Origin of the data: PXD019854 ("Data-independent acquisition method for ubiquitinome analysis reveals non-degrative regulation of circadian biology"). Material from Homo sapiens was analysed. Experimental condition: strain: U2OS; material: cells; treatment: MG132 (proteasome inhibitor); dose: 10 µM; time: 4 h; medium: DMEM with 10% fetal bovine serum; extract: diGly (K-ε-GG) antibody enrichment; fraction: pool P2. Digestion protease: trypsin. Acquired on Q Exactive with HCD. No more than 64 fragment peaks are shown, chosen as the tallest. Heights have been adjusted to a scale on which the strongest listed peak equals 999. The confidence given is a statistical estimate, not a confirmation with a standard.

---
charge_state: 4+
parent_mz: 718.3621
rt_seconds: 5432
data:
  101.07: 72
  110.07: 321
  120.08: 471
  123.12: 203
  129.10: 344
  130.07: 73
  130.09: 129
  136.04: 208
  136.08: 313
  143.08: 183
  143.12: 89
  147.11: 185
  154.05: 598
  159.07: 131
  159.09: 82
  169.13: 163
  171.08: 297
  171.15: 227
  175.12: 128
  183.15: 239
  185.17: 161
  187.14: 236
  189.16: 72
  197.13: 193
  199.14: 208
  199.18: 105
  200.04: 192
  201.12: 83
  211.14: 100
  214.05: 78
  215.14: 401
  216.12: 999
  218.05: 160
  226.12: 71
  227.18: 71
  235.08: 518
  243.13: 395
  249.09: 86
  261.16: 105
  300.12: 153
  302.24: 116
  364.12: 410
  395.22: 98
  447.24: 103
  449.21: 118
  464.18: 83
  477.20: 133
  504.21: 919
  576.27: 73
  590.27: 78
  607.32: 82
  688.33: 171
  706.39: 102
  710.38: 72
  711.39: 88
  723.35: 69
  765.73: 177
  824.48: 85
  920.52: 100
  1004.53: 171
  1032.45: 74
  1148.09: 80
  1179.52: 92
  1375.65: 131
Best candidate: SM[Oxidation]EIVPIGTTHVTLPVFGDHFEWNK (near certain)
Modified residues: oxidation on M2; Monoisotopic mass: 2869.4109 Da; Backbone bonds with an ion: 12 of 24; Source protein: Oxysterol-binding protein-related protein 3 (OSBPL3, Q9H4L5); Position in protein: 661-685; Organism: Homo sapiens; Order not shown by the fragments: S1-M2, P6-L14, P15-V16, G18-H20
Fragment ions:
m/z 147.11: y1
m/z 261.16: y2
m/z 447.24: y3
m/z 723.35: y5
m/z 1032.45: y8
m/z 1179.52: y9
m/z 590.27: y9^2
m/z 1375.65: y11
m/z 688.33: y11^2
m/z 235.08: b2
m/z 364.12: b3
m/z 477.20: b4
m/z 576.27: b5
m/z 1148.09: b21^2
m/z 765.73: b21^3
m/z 129.10: y1-H2O
m/z 130.09: y1-NH3
m/z 171.08: b2-CH4SO
m/z 300.12: b3-CH4SO
m/z 449.21: a4
m/z 607.32: int. PIGTTH
m/z 110.07: H immonium
m/z 120.08: F immonium
m/z 159.09: W immonium